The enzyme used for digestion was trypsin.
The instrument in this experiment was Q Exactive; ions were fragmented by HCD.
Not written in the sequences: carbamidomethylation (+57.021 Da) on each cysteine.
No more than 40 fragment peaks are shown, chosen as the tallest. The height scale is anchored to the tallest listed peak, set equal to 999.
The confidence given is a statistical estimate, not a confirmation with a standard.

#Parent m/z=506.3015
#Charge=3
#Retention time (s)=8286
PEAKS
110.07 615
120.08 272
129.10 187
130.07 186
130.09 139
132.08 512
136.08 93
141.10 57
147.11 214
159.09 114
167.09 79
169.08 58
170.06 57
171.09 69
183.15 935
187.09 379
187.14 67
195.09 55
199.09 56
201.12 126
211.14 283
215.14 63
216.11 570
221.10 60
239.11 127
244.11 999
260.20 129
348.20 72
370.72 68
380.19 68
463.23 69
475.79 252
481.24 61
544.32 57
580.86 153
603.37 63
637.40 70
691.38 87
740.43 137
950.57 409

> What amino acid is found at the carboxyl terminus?
The residue is lysine (K).

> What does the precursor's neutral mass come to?
Neutral mass = 3 × (m/z − 1.00728) = 1515.883 Da.

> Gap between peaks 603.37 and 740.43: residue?
The spacing of 137.06 matches histidine (H), whose residue mass is 137.06.

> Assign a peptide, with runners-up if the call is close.
GWIPIPIHTIELK [near certain, 99%]

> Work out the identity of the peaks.
* 110.07 = immonium H
* 129.10 = y1-H2O+
* 130.09 = y1-NH3+
* 147.11 = y1+
* 159.09 = immonium W
* 183.15 = int(IP-CO)
* 187.14 = int(TI-CO)
* 211.14 = int(IP)
* 215.14 = int(TI)
* 216.11 = a2+
* 221.10 = int(HT-H2O)
* 239.11 = int(HT)
* 244.11 = b2+
* 260.20 = y2+
* 348.20 = int(PIH)
* 370.72 = y6++
* 475.79 = y8++
* 481.24 = int(HTIE)
* 580.86 = y10++
* 603.37 = y5+
* 637.40 = y11++
* 691.38 = int(PIHTIE)
* 740.43 = y6+
* 950.57 = y8+

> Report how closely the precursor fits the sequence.
The error is +0.9 ppm relative to the theoretical m/z of 506.3011.

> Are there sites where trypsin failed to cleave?
Count: 0.

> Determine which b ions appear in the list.
b2.